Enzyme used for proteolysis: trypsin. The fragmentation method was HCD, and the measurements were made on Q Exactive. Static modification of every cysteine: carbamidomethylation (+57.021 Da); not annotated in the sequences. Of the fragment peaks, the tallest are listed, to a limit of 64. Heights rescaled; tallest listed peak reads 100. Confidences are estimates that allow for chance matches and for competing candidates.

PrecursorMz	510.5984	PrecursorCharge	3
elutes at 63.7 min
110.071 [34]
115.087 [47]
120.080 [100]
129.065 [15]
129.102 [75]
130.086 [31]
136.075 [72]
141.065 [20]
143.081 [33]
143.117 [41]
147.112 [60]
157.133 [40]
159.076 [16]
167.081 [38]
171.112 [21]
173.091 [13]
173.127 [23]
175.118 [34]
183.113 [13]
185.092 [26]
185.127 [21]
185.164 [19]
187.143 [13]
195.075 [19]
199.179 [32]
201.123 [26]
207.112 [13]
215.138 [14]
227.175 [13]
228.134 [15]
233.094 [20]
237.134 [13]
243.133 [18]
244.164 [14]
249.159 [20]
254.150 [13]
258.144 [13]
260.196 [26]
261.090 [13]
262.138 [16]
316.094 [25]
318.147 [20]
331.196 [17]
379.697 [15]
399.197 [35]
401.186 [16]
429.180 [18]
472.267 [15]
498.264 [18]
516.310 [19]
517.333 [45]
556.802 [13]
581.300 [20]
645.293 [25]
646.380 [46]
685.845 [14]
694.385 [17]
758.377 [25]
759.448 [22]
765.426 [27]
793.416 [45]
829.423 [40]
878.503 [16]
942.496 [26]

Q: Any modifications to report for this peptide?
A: Yes. Reportable: oxidation on M4 and oxidation on M10.

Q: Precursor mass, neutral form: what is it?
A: 1528.773 Da, obtained as 3 × (m/z − 1.00728).

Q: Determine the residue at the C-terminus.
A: Residue: lysine (K).

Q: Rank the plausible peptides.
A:
1. AAQM[Oxidation]GILGLM[Oxidation]VHEK (99%)

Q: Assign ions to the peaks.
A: 110.07 (imm(H)), 115.09 (a2), 129.10 (y1-H2O), 130.09 (y1-NH3), 143.08 (b2), 147.11 (y1), 207.11 (y3^2+), 258.14 (y2-H2O), 318.15 (M[Oxidation]GI internal), 556.80 (y10^2+), 685.85 (y12-NH3^2+), 694.39 (b8-CH4SO), 758.38 (b8), 765.43 (y7-CH4SO), 829.42 (y7), 878.50 (y8-CH4SO), 942.50 (y8)

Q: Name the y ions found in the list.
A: y1, y3, y7, y8 and y10.

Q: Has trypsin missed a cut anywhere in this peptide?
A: No.